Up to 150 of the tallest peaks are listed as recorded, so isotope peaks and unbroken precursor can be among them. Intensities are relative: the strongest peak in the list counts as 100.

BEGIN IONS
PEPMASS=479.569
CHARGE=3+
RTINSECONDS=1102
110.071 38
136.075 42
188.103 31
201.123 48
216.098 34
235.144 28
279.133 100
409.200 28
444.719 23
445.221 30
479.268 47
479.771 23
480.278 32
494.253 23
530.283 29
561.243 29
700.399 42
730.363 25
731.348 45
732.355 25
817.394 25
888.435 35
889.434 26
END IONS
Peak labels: 530.283 = y4; 730.363 = y6; 817.394 = y7; 409.200 = y7++; 888.435 = y8; 444.719 = y8++; 494.253 = y9++; 216.098 = b2; 188.103 = a2; 110.071 = immonium H; 136.075 = immonium Y; 889.434 = y8 isotope
Suggested sequence: NTAYVASAEHFAR (near certain)
PTMs: none
Share of listed intensity explained: 44%
Bond coverage: 6 of 12
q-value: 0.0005
Observed mass: 1435.685 Da
Residues the ladder does not order: N1-T2, A3-Y4, A8-E9, H10-R13

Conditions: Recorded for this sample: material: biological traces on historical clothing; extract: SDS-PAGE single band, trypsin digest. The digestion used trypsin. Spectra were acquired on Orbitrap Astral.